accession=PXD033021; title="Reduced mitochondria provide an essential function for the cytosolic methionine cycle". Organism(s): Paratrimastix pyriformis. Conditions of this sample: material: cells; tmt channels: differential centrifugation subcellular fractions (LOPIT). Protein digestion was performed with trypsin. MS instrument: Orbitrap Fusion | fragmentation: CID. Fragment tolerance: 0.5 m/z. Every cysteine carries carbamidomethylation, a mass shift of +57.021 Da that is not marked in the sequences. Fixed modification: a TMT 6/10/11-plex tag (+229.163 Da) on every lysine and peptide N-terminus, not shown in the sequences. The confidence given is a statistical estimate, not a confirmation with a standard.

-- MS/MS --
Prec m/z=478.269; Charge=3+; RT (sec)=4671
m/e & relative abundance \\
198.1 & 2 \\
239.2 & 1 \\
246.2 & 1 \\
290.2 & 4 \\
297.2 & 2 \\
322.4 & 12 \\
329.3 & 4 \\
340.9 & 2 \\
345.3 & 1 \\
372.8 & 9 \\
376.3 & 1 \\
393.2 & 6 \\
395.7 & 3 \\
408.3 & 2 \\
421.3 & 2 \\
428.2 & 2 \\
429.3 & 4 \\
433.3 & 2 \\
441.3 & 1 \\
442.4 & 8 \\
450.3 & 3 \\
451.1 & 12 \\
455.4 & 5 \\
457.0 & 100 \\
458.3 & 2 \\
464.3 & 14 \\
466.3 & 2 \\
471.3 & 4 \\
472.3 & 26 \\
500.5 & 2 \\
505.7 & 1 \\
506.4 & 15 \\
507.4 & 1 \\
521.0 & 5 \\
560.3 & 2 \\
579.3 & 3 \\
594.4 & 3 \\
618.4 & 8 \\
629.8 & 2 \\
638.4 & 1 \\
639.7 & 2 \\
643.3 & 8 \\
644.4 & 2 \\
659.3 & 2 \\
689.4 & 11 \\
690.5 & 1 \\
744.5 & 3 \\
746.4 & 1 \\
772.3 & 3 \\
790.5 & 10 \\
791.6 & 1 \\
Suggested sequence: IAGFATHLM(ox)AR
Probability correct: 99%
Molecular formula: C61[13C]4H106N17[15N]O16S; Intensity explained: 47%; Order not shown by the fragments: I1-G3
Peaks accounted for:
322.4,y5++
372.8,y6++
393.2,y3+
395.7,b6++
408.3,y7++
455.4,b7-H2O++
464.3,b7++
471.3,b3+
472.3,precursor-H2O+++
506.4,y4+
507.4,y4+ 13C
521.0,b8++
594.4,b9++
618.4,b4+
629.8,b10++
643.3,y5+
644.4,y5+ 13C
689.4,b5+
690.5,b5+ 13C
744.5,y6+
790.5,b6+
791.6,b6+ 13C